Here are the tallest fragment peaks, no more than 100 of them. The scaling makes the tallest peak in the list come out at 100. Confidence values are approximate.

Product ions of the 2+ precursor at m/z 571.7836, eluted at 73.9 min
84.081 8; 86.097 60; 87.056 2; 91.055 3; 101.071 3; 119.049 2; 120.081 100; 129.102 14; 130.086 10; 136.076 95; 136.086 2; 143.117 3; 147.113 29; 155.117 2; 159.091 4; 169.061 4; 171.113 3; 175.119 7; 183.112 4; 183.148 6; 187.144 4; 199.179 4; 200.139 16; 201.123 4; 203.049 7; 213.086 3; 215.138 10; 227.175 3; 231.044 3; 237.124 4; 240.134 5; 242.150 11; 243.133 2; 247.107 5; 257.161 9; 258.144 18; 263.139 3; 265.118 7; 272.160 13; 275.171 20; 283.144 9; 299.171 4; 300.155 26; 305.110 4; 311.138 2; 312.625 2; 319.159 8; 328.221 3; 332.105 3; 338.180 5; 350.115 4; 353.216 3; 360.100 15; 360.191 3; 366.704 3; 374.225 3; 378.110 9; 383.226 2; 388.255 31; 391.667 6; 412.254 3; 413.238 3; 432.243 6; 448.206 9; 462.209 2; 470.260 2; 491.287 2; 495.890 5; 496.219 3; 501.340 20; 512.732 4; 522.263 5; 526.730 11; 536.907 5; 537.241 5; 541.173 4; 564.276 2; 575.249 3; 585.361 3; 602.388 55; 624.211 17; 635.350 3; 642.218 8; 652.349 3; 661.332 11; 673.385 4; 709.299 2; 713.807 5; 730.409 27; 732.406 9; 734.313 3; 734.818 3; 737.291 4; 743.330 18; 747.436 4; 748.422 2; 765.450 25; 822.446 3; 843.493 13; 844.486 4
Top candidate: C[+39.9949]SFYTILQK (more likely than not)
Observed mass: 1141.553 Da
Annotated peaks: immonium K-NH3 at 84.081; immonium L/I at 86.097; immonium Q at 101.071; immonium F at 120.081; y_1-H2O at 129.102; y_1-NH3 at 130.086; immonium Y at 136.076; y_1 at 147.113; internal TI-CO at 187.144; internal IL-CO at 199.179; a_2 at 203.049; internal TI at 215.138; internal IL at 227.175; b_2 at 231.044; internal YT-CO at 237.124; internal LQ at 242.150; internal YT-H2O at 247.107; y_2-H2O at 257.161; y_2-NH3 at 258.144; internal YT at 265.118; y_2 at 275.171; internal FY-CO at 283.144; internal FY at 311.138; internal TIL at 328.221; a_3 at 350.115; b_3-H2O at 360.100; y_6-H2O++ at 374.225; b_3 at 378.110; y_6++ at 383.226; y_3 at 388.255; internal YTIL at 491.287; y_4 at 501.340; b_4 at 541.173; y_5-NH3 at 585.361; y_5 at 602.388; b_5-H2O at 624.211; b_5 at 642.218; b_6-H2O at 737.291; y_6-H2O at 747.436; y_6-NH3 at 748.422; y_6 at 765.450

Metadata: Origin (species): Psylliodes chrysocephalus. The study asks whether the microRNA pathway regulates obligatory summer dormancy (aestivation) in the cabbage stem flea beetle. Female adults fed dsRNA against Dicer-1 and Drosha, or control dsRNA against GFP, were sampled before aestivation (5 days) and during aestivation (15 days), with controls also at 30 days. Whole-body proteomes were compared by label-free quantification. Conditions of this sample: material: whole body, adult females (pool of 4). Digestion of the proteins employed trypsin. Spectra from Q Exactive, fragmentation method HCD.